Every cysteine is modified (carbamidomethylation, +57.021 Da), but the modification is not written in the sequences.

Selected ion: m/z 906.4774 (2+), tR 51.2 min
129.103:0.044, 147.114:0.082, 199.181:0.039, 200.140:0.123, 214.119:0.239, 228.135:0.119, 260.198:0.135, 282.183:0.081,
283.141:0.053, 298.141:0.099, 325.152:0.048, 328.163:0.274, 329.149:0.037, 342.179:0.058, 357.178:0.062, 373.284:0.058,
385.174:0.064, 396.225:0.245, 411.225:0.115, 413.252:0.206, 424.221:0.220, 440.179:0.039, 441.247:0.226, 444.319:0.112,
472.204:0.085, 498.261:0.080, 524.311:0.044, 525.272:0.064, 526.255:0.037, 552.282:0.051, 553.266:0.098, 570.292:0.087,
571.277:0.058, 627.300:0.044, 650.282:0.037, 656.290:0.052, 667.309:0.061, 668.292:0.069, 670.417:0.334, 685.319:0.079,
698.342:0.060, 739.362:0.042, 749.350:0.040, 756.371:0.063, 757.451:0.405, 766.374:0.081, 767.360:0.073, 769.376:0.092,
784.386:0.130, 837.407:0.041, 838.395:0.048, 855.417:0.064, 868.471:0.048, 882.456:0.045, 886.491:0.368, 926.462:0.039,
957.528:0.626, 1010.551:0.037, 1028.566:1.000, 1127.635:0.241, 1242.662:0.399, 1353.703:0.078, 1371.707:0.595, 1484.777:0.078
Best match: GGVNIEDVAAESPEAIIK
Confidence in the match: confident
Competing matches: none
Calculated mass: 1810.9313 Da | Precursor mass error: +5.0 ppm | Share of listed intensity explained: 84% | Species: Homo sapiens | Observed mass: 1810.940 Da
Assignments:
129.103: y1-H2O
147.114: y1
200.140: internal NI-CO
214.119: b3
228.135: internal NI
260.198: y2
298.141: internal PEA
328.163: b4
357.178: internal NIE
373.284: y3
385.174: internal AESP
411.225: internal PEAI
413.252: a5
424.221: b5-NH3
441.247: b5
444.319: y4
472.204: internal NIED
524.311: internal PEAII
552.282: b6-H2O
553.266: b6-NH3
570.292: b6
667.309: b7-H2O
668.292: b7-NH3
670.417: y6
685.319: b7
757.451: y7
766.374: b8-H2O
767.360: b8-NH3
784.386: b8
837.407: b9-H2O
838.395: b9-NH3
855.417: b9
886.491: y8
926.462: b10
957.528: y9
1010.551: y10-H2O
1028.566: y10
1127.635: y11
1242.662: y12
1353.703: y13-H2O
1371.707: y13
1484.777: y14

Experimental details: Origin (species): Homo sapiens. Which fragmentation method? HCD.